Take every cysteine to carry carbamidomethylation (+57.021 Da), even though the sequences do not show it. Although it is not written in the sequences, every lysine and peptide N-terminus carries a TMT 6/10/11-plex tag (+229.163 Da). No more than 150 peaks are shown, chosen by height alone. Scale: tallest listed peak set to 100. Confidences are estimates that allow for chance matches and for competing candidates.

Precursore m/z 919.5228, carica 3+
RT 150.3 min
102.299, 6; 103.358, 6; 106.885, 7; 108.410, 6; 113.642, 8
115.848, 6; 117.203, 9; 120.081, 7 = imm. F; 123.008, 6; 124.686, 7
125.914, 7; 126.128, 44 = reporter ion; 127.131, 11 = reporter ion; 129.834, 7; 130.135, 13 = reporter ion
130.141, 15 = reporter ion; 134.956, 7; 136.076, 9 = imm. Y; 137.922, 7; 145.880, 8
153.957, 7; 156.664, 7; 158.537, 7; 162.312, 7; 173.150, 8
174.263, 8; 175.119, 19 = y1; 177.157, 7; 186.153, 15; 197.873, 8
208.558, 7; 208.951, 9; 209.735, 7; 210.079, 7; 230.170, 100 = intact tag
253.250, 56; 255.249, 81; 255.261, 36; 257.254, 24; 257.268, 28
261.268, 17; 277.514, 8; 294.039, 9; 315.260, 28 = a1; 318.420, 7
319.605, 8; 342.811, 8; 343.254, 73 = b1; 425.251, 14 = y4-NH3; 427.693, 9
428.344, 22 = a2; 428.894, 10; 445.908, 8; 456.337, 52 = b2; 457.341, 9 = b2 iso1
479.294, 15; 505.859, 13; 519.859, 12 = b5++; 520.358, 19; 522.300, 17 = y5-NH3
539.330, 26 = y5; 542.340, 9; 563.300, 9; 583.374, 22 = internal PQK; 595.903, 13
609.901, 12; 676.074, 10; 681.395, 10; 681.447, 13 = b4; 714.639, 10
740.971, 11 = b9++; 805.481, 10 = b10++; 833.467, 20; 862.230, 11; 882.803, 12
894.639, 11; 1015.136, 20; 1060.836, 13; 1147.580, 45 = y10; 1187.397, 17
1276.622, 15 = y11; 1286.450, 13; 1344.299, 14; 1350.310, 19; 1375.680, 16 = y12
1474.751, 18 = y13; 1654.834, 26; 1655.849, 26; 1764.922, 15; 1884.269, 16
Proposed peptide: LIPQKPM[+15.9949]VVEPFSNYPPLGR [confident, 99%]
PTMs: oxidation on M7 | Share of listed intensity explained: 42% | Backbone bonds with an ion: 10 of 19 | Order not shown by the fragments: P3-Q4, P6-M7, P11-Y15, P16-G19

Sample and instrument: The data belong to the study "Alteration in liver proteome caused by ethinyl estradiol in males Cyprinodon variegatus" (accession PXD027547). The material is from Cyprinodon variegatus. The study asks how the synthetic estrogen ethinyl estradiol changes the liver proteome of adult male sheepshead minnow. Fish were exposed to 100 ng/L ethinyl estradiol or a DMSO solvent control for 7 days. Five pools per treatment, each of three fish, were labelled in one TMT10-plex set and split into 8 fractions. The digesting enzyme was trypsin. The peptides were measured on LTQ Orbitrap Elite.